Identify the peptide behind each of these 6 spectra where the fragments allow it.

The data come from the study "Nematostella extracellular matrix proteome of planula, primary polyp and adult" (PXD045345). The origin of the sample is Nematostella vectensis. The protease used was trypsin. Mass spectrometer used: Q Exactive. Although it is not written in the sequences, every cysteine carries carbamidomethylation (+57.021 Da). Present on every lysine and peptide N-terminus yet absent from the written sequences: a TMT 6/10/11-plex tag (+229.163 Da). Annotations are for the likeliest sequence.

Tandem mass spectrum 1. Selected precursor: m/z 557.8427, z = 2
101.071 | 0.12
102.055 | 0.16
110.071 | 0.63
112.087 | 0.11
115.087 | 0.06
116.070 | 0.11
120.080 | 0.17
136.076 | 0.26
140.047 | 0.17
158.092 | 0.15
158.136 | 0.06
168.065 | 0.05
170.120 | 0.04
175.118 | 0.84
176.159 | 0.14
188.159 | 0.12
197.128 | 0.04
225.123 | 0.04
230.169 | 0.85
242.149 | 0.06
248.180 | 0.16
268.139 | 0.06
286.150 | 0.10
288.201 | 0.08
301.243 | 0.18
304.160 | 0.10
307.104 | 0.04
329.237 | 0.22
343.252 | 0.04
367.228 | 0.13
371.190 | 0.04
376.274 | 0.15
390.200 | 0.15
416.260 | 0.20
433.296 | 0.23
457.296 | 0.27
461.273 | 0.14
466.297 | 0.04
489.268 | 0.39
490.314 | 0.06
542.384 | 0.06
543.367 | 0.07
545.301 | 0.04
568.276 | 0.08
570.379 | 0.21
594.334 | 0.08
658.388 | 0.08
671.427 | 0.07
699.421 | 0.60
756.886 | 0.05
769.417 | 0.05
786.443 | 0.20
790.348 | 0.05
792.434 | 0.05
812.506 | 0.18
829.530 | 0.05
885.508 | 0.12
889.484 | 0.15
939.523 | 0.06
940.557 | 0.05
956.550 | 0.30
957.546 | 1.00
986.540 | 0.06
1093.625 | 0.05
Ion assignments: y1 at 175.118 | y3 at 416.260 | y4 at 545.301 | y5 at 658.388 | b1 at 343.252 | b2 at 457.296 | b3 at 570.379 | b4 at 699.421 | b5 at 812.506 | b6 at 940.557 | y1-NH3 at 158.092 | y2-NH3 at 286.150 | a3 at 542.384 | a4 at 671.427 | internal-EIQ at 371.190 | immonium Q at 101.071 | immonium E at 102.055 | immonium R-NH3 at 112.087 | cleaved tag at 230.169
Sequences that fit: {"INLEIQR": "probable"}
Formula: C46[13C]4H88N13[15N]O14
Order not shown by the fragments: none

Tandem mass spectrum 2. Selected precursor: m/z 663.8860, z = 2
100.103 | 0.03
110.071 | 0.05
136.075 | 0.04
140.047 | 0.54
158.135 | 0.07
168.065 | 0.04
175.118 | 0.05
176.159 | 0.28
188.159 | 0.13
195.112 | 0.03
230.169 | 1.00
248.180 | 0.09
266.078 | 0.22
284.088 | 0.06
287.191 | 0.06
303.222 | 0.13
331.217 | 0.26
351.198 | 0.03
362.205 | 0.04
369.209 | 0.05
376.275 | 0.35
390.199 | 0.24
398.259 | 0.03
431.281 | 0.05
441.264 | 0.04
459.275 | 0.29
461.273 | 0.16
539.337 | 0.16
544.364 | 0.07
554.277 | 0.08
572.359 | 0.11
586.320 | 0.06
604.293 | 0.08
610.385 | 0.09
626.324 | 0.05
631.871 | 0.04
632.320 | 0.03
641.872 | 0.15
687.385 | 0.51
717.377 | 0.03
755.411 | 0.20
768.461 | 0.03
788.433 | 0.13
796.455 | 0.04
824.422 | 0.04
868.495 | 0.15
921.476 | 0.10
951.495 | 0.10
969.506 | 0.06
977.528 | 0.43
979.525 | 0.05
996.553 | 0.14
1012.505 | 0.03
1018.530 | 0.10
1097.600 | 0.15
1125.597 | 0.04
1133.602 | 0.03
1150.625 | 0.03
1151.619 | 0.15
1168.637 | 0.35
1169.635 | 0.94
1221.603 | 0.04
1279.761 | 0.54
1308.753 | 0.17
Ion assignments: y1 at 376.275 | y2 at 539.337 | y4 at 755.411 | y5 at 868.495 | y6 at 996.553 | b1 at 331.217 | b2 at 459.275 | b3 at 572.359 | b4 at 687.385 | b5 at 788.433 | b6 at 951.495 | y6-NH3 at 979.525 | b2-H2O at 441.264 | a1 at 303.222 | a2 at 431.281 | a3 at 544.364 | immonium Y at 136.075 | cleaved tag at 230.169
Sequences that fit: {"TQLDTYK": "probable"}
Formula: C54[13C]8H101N11[15N]2O18
Order not shown by the fragments: none

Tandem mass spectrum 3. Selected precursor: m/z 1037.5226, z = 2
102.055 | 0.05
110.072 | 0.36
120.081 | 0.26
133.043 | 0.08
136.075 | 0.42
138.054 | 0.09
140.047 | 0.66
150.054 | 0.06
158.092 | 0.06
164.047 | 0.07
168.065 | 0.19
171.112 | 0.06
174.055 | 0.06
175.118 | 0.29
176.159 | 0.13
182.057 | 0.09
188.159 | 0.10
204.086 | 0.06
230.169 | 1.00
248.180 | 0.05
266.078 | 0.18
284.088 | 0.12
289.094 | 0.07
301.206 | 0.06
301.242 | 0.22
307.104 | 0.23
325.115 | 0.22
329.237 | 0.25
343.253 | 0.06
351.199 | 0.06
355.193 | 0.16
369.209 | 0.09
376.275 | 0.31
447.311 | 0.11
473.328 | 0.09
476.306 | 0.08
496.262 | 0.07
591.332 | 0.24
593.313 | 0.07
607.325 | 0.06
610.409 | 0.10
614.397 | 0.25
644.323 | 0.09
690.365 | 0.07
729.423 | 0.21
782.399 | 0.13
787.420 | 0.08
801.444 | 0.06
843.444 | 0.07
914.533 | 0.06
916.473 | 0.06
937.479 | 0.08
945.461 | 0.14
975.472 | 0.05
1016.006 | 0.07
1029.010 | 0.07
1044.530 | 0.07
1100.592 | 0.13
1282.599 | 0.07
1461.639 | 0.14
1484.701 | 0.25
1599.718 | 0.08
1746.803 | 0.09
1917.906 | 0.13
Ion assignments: nothing assigned
Sequences that fit: unknown

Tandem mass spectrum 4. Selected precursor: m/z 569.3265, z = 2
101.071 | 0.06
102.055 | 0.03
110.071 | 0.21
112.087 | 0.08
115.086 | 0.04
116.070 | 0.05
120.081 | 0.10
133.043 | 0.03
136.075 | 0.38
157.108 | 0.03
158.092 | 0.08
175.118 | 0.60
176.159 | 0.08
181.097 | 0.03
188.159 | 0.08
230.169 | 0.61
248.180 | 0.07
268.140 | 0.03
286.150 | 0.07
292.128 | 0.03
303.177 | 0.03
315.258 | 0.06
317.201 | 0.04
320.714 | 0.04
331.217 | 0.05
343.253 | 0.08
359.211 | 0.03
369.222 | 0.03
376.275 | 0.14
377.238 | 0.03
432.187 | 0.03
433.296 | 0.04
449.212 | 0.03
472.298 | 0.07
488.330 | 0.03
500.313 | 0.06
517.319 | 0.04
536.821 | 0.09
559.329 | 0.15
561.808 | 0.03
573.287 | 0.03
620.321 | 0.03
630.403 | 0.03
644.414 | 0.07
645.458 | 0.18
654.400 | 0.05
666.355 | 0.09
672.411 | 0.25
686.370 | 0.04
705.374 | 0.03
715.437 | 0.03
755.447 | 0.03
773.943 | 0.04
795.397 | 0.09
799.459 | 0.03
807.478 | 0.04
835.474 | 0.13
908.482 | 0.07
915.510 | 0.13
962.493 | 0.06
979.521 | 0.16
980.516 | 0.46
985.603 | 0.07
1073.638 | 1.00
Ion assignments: y1 at 175.118 | y2 at 303.177 | y5 at 666.355 | y6 at 795.397 | b1 at 343.253 | b2 at 472.298 | b3 at 559.329 | b4 at 672.411 | b5 at 835.474 | y1-H2O at 157.108 | y1-NH3 at 158.092 | y2-NH3 at 286.150 | y3-NH3 at 449.212 | b4-H2O at 654.400 | a1 at 315.258 | a4 at 644.414 | a5 at 807.478 | immonium Q at 101.071 | immonium E at 102.055 | immonium R-NH3 at 112.087 | immonium Y at 136.075 | cleaved tag at 230.169
Sequences that fit: {"LESLYQR": "probable"}
Formula: C48[13C]4H85N12[15N]O15
Order not shown by the fragments: none

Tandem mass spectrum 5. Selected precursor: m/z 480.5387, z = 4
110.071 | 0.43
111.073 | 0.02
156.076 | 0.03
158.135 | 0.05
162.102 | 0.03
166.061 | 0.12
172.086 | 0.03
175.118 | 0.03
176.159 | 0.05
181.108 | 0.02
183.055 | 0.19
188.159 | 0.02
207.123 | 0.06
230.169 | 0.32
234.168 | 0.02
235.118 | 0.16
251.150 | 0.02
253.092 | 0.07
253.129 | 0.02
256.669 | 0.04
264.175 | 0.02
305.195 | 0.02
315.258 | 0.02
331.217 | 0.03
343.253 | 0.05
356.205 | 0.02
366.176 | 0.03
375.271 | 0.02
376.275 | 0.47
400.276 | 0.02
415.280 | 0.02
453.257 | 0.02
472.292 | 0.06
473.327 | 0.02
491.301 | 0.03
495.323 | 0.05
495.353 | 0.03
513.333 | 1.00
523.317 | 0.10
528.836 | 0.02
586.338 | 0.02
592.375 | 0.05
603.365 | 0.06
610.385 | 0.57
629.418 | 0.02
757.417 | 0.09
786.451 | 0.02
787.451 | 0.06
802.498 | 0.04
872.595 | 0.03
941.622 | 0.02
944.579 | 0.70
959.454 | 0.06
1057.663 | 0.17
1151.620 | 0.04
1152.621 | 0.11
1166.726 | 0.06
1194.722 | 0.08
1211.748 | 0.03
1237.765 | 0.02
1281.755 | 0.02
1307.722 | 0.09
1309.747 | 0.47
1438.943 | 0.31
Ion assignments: y1 at 376.275 | y2 at 513.333 | y3 at 610.385 | b1 at 343.253 | b3²⁺ at 415.280 | b4 at 944.579 | b5 at 1057.663 | b6 at 1194.722 | b7 at 1309.747 | y2-H2O at 495.323 | y3-H2O at 592.375 | a1 at 315.258 | a6 at 1166.726 | a7 at 1281.755 | internal-PH-CO at 207.123 | internal-PH at 235.118 | internal-IH at 251.150 | internal-HD at 253.092 | internal-DIH at 366.176 | immonium H at 110.071 | cleaved tag at 230.169 | immonium H iso1 at 111.073
Sequences that fit: {"LKEDIHDPHK": "confident"}
Formula: C78[13C]12H146N19[15N]3O23
Order not shown by the fragments: K2-E3

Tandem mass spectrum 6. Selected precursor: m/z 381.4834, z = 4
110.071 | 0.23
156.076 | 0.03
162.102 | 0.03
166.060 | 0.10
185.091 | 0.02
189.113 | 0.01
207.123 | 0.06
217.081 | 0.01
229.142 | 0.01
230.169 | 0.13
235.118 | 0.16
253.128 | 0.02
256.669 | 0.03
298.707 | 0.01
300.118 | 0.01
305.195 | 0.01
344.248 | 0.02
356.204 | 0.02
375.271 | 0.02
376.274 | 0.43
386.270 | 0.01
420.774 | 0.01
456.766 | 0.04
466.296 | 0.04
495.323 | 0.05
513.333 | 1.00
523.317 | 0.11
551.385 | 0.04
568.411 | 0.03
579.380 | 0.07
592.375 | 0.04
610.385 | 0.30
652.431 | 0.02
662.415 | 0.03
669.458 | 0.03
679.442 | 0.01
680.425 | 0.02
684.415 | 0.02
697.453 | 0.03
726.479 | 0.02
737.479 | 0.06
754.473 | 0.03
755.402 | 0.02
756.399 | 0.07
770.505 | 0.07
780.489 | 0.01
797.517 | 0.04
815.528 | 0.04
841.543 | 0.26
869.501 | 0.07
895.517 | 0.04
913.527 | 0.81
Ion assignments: y1 at 376.274 | y2 at 513.333 | y3 at 610.385 | b1 at 386.270 | b3²⁺ at 298.707 | b4 at 697.453 | b6 at 913.527 | y2-H2O at 495.323 | y3-H2O at 592.375 | b2-NH3 at 466.296 | b3-NH3 at 579.380 | b4-H2O at 679.442 | b4-NH3 at 680.425 | b5-H2O at 780.489 | b6-H2O at 895.517 | a3 at 568.411 | a4 at 669.458 | internal-PH-CO at 207.123 | internal-TD at 217.081 | internal-PH at 235.118 | immonium H at 110.071 | cleaved tag at 230.169
Sequences that fit: {"RPLTTDPHK": "probable"}
Formula: C62[13C]8H117N17[15N]2O18
Order not shown by the fragments: P2-L3, T5-D6